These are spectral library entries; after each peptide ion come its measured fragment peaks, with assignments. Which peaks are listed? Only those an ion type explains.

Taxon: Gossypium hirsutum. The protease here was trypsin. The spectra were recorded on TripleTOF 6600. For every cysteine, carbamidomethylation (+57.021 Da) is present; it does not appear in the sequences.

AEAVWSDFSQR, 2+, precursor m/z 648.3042
102.056;4 [imm E],
173.091;9 [a2],
201.087;34 [b2],
272.126;52 [b3],
303.175;4 [y2],
343.196;21 [a4],
371.195;25 [b4],
529.274;9 [a5],
537.278;8 [y4],
548.266;5 [y9(2+)],
557.272;5 [b5],
644.300;5 [b6],
652.310;7 [y5],
739.347;56 [y6],
907.422;6 [y7-H2O],
925.412;100 [y7],
1024.489;20 [y8],
1095.524;21 [y9],
1295.603;27 [p]
Confidence in the match: confident, 99%

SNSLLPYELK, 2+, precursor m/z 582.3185
147.112;6 [y1],
185.052;8 [b2-NH3],
202.084;79 [b2],
260.194;6 [y2],
271.104;22 [b3-H2O],
289.112;20 [b3],
384.192;30 [b4-H2O],
402.201;17 [b4],
487.285;7 [a5],
497.265;8 [b5-H2O],
515.278;7 [b5],
552.309;7 [y4],
649.354;100 [y5],
762.433;80 [y6],
875.529;24 [y7],
944.553;6 [y8-H2O],
962.554;68 [y8],
1163.634;44 [p]
Confidence in the match: confident, 99%